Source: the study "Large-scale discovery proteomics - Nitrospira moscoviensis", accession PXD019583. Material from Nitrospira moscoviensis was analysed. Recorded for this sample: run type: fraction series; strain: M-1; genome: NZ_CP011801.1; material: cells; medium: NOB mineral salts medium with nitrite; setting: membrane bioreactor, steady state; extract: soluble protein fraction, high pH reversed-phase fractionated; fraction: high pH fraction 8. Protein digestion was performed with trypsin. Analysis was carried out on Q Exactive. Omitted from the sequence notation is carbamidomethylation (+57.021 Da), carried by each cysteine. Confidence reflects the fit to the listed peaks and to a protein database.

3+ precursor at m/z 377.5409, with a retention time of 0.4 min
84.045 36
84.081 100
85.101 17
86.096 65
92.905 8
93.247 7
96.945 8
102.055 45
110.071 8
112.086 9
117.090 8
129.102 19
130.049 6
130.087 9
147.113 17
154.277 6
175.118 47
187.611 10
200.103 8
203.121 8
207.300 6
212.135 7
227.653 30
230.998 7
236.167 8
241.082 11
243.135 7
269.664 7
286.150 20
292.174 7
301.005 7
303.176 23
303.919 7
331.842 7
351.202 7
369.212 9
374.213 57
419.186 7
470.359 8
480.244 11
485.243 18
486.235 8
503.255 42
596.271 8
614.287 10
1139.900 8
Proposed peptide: KKELEEAQR, 99%
Chemical formula: C47H83N15O17
Calculated monoisotopic mass: 1129.6091 Da
Bond coverage: 5 of 8
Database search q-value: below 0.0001
Organism: Nitrospira moscoviensis
Observed mass: 1129.601 Da
Fragment matches: 84.081 [imm K-NH3], 86.096 [imm L/I], 374.213 [y3], 175.118 [y1], 102.055 [imm E], 503.255 [y4], 84.045 [imm E-H2O], 303.176 [y2], 286.150 [y2-NH3], 129.102 [b2++], 485.243 [y4-H2O], 187.611 [y3++], 614.287 [y5-H2O], 369.212 [b3-NH3], 112.086 [imm R-NH3], 200.103 [int AQ]